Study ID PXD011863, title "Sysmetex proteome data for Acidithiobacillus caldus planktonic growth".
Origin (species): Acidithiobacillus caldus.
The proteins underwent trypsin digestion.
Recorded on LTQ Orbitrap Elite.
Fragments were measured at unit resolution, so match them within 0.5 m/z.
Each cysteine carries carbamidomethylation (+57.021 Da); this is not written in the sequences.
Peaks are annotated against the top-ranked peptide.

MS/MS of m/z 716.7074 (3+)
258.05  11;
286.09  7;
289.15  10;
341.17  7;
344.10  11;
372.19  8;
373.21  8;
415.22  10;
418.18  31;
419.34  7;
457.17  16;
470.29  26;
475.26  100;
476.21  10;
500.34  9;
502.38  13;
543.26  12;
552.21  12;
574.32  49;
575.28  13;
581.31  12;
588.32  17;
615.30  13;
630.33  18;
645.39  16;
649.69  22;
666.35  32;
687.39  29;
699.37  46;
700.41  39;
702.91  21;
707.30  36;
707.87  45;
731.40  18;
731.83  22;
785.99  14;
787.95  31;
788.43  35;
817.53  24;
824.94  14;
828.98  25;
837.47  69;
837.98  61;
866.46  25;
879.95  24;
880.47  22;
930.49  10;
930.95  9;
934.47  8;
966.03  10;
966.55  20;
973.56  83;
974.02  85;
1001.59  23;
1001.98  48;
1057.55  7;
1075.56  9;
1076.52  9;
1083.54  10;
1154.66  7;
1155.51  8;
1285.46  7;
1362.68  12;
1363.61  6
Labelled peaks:
289.15	y3
418.18	y4
475.26	y5
574.32	y6
687.39	y7
666.35	y13 2+
824.94	y16 2+
973.56	y19 2+
500.34	b5
817.53	b8
1362.68	b13
787.95	b15 2+
837.47	b16 2+
930.49	b18 2+
966.03	b19 2+
1001.98	b20 2+
457.17	y5-H2O
1083.54	y11-H2O
581.31	b6-H2O
419.34	y4 isotope
476.21	y5 isotope
575.28	y6 isotope
1363.61	b13 isotope
Proposed sequence: TTPSIVAFTEEGEVLVGEAAK
Match confidence: probable
Formula: C95H154N22O34
Error: +0.3 ppm
Intensity explained: 43%
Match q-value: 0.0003
Precursor neutral mass: 2147.100 Da
Residues whose order the peaks leave open: P3-I5, V6-F8, T9-E13